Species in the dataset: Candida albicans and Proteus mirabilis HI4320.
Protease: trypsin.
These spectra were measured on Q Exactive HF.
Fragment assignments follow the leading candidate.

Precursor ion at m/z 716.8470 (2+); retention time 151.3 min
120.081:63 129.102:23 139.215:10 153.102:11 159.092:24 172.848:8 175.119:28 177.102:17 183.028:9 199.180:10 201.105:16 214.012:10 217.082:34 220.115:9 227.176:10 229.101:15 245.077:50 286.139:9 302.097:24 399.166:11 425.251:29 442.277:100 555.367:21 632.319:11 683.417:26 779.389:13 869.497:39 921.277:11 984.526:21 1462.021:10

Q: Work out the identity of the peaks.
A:
* 120.08 = immonium F
* 159.09 = immonium W
* 175.12 = y1
* 217.08 = a2
* 245.08 = b2
* 302.10 = b3
* 425.25 = y4-NH3
* 442.28 = y4
* 555.37 = y5
* 683.42 = y6
* 869.50 = y7
* 984.53 = y8

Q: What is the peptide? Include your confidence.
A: DEGFDWQIPGIR
Confidence: 99%

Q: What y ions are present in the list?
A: y1, y4, y5, y6, y7 and y8.

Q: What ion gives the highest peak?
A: The m/z 442.277 peak is y4, meaning the last 4 residues (PGIR), charge 1+.

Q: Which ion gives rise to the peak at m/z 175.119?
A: For m/z 175.119, the assignment is y1: the last residue (R), charge 1+.